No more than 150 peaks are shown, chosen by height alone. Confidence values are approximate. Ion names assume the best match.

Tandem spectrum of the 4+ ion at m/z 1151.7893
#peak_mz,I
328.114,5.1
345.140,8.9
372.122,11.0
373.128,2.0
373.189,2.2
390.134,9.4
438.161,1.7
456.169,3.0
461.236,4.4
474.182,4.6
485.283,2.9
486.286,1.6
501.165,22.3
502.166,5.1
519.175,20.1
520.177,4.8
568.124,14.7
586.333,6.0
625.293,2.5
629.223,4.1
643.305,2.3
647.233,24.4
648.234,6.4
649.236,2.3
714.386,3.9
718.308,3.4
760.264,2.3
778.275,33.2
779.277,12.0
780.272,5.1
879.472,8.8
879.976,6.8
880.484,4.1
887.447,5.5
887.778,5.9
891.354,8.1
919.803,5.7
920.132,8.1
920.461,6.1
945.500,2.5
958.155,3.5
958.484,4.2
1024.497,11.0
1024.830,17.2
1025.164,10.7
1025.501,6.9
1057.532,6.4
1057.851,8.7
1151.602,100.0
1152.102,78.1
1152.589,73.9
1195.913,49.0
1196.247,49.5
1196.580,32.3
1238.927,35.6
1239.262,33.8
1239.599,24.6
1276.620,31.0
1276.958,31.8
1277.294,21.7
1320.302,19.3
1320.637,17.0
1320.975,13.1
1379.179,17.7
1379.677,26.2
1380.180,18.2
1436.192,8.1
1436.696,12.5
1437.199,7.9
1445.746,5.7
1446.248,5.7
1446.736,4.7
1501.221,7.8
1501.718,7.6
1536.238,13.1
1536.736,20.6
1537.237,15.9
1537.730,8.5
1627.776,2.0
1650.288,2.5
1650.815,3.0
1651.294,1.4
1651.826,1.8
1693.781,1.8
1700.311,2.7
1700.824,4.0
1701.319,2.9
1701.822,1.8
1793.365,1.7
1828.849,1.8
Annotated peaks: y4 (461.236); y8 (945.500); y15++ (879.472); y23+++ (887.447); y24++ (1379.179); y24+++ (919.803); y25++ (1436.192); y27++ (1536.238); y27+++ (1024.497); y28+++ (1057.532); y30++ (1700.311); b3 (390.134); b4 (519.175); b5 (647.233); b6 (778.275); b7 (891.354); b3-H2O (372.122); b4-H2O (501.165); b5-H2O (629.223); b6-H2O (760.264); internal SEQ (345.140); internal QML (373.189); internal ESEQ (474.182); b3-H2O isotope (373.128); b4-H2O isotope (502.166); b4 isotope (520.177); b5 isotope (648.234); b5 2nd isotope (649.236); b6 isotope (779.277); y15++ isotope (879.976); y15++ 2nd isotope (880.484); y23+++ isotope (887.778); y24+++ isotope (920.132); y24+++ 2nd isotope (920.461); y27+++ isotope (1024.830); y27+++ 2nd isotope (1025.164); y27+++ 3rd isotope (1025.501); y24++ isotope (1379.677); y24++ 2nd isotope (1380.180); y25++ isotope (1436.696); y25++ 2nd isotope (1437.199); y27++ isotope (1536.736); y27++ 2nd isotope (1537.237); y27++ 3rd isotope (1537.730); y30++ isotope (1700.824); y30++ 2nd isotope (1701.319); y30++ 3rd isotope (1701.822)
Rank 1: (ac)-MESEQMLEGQTQVAENPHSEYGLTDSVERIVENEKINAEK (90%)
Molecular formula: C192H307N53O74S2
From protein: Protein dpy-30 homolog (Dpy30, Q99LT0)
Location: 1-40
Organism: Mus musculus
Observed mass: 4603.128 Da
Order not shown by the fragments: M1-S3, E8-Q10, T11-Q12, A14-E15, H18-D25, S26-E32, N33-I36, N37-K40

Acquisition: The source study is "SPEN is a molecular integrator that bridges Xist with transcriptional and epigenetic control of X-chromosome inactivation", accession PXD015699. The sample material stems from Mus musculus. Sample details: material: nuclear extract; extract: GFP-trap immunoprecipitate. The proteins had been digested by trypsin. Note that the data were acquired on Q Exactive HF-X with HCD fragmentation.